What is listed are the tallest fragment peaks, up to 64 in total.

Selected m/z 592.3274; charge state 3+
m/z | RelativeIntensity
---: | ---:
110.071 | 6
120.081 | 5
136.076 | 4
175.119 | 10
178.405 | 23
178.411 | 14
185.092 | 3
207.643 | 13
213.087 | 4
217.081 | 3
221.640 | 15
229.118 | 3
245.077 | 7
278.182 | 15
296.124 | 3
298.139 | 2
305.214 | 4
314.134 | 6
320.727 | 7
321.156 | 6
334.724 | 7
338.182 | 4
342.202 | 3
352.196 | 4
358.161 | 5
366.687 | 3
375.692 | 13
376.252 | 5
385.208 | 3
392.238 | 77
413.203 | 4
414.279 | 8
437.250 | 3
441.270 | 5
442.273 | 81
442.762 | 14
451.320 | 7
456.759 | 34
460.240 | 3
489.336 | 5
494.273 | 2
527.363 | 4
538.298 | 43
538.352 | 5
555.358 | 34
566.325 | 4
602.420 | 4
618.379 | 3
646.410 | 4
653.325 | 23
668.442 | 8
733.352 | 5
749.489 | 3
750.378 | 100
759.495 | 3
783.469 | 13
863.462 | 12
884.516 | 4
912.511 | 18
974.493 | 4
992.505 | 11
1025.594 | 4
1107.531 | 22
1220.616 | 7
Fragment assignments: imm H (110.071), imm Y (136.076), y1 (175.119), PD-CO internal (185.092), PD internal (213.087), DT internal (217.081), b1^2 (221.640), LD internal (229.118), DE internal (245.077), b2^2 (278.182), PDT-H2O internal (296.124), tag ion (305.214), PDT internal (314.134), y2-NH3 (321.156), b3^2 (334.724), y2 (338.182), LLD internal (342.202), LDE internal (358.161), y6-H2O^2 (366.687), y6^2 (375.692), b4^2 (392.238), PDTV internal (413.203), a1 (414.279), y3 (437.250), b1 (442.273), b5^2 (456.759), a2 (527.363), y4 (538.298), b2 (555.358), y5 (653.325), b3 (668.442), y6-NH3 (733.352), y6 (750.378), b4 (783.469), y7 (863.462), a5 (884.516), b5 (912.511), y8-H2O (974.493), y8 (992.505), b6 (1025.594), y9 (1107.531), y10 (1220.616)
Rank 1: [TMTpro]-HLLDELPDTVYR (near certain)
PTMs: a TMTpro tag on the N-terminus
Monoisotopic mass: 1773.9586 Da
Precursor mass error: +1.0 ppm
Matched intensity: 82%
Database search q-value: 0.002
Protein: E3 ubiquitin-protein ligase HUWE1 (HUWE1, Q7Z6Z7)
Protein positions: 1449-1460
Specificity: one end was not made by the enzyme
Residues the ladder does not order: none

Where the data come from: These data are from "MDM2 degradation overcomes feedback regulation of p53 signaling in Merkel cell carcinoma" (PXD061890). The biological source of the sample is Homo sapiens. Proteolysis: trypsin. Peptides were fragmented with HCD and the spectra were recorded on Orbitrap Fusion Lumos.